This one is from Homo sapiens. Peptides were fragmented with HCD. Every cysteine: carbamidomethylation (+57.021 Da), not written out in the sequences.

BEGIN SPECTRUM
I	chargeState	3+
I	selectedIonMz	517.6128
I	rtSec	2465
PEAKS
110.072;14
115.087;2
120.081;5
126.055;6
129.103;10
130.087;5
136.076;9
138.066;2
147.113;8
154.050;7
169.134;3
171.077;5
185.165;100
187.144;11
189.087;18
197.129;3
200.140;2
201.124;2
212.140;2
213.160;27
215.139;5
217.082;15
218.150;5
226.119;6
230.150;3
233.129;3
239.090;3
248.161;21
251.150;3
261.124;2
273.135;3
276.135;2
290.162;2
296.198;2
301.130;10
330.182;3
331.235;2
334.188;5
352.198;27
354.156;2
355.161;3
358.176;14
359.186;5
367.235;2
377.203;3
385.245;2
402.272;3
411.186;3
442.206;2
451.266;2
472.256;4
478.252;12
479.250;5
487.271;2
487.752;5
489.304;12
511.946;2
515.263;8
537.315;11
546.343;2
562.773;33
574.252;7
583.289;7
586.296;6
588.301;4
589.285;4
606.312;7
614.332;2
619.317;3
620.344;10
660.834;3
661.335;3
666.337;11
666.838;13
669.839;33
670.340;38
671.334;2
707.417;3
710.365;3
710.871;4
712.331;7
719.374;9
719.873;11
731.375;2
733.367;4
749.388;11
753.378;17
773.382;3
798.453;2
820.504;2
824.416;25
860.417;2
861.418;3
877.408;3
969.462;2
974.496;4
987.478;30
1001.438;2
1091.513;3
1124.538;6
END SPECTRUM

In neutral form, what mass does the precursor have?
Neutral mass = 3 × (m/z − 1.00728) = 1549.817 Da.

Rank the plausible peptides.
LVTLHYAFQTETK
Match confidence: 99%

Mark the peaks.
110.072 = imm(H), 120.081 = imm(F), 129.103 = y1-H2O, 130.087 = y1-NH3, 136.076 = imm(Y), 147.113 = y1, 185.165 = a2, 187.144 = internal TL-CO, 197.129 = internal TL-H2O, 201.124 = internal VT, 213.160 = b2, 215.139 = internal TL, 230.150 = y2-H2O, 248.161 = y2, 251.150 = internal LH, 273.135 = internal HY-CO, 276.135 = internal FQ, 296.198 = b3-H2O, 301.130 = internal HY, 334.188 = internal TLH-H2O, 352.198 = internal TLH, 377.203 = y3, 451.266 = internal VTLH, 478.252 = y4, 515.263 = internal TLHY, 546.343 = b5-H2O, 562.773 = y9^2+, 588.301 = y5-H2O, 589.285 = y5-NH3, 606.312 = y5, 619.317 = y10^2+, 660.834 = y11-H2O^2+, 661.335 = y11-H2O^2+ M+1, 669.839 = y11^2+, 670.340 = y11^2+ M+1, 710.365 = y12-H2O^2+, 710.871 = y12-H2O^2+ M+1, 719.374 = y12^2+, 719.873 = y12^2+ M+1, 753.378 = y6, 798.453 = b7, 824.416 = y7, 969.462 = y8-H2O, 987.478 = y8, 1124.538 = y9
Probably co-isolated: SEPPYPQEMSALAK (3+), giving 217.082 = b2, 218.150 = y2, 331.235 = y3, 402.272 = y4, 411.186 = b4, 489.304 = y5, 574.252 = b5, 620.344 = y6, 749.388 = y7, 974.496 = y9